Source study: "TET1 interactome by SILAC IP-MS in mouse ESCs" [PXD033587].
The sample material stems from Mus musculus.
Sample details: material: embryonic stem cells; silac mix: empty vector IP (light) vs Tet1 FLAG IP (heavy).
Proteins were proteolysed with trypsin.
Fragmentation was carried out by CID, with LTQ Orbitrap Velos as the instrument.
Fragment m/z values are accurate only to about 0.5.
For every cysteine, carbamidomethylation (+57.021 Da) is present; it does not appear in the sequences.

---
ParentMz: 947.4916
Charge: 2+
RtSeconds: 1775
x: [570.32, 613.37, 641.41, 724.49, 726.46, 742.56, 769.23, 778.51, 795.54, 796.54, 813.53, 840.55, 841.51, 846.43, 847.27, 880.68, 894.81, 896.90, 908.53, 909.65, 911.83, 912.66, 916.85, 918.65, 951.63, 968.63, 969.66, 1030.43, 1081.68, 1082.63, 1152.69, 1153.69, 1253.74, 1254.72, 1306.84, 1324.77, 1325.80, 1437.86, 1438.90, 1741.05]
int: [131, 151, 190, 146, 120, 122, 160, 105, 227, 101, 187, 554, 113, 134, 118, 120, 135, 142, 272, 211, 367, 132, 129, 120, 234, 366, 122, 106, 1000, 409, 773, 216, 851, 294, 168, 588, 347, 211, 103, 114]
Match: AQEQLATALQNLEEAEK[+8.0142], very strong
Chemical formula: C73[13C]6H132N20[15N]2O31
Calculated monoisotopic mass: 1892.9571 Da
Error: +6.1 ppm
Protein match: Tropomyosin alpha-4 chain (Tpm4, Q6IRU2)
What each peak is: 613.37 [y5], 726.46 [y6], 840.55 [y7], 968.63 [y8], 1081.68 [y9], 1152.69 [y10], 1253.74 [y11], 1324.77 [y12], 1437.86 [y13], 911.83 [y16++], 570.32 [b5], 641.41 [b6], 742.56 [b7], 813.53 [b8], 951.63 [y8-NH3], 1306.84 [y12-H2O], 724.49 [b7-H2O], 795.54 [b8-H2O], 908.53 [b9-H2O], 796.54 [b8-H2O iso1], 841.51 [y7 iso1], 969.66 [y8 iso1], 1082.63 [y9 iso1], 1153.69 [y10 iso1], 1254.72 [y11 iso1], 1325.80 [y12 iso1], 1438.90 [y13 iso1]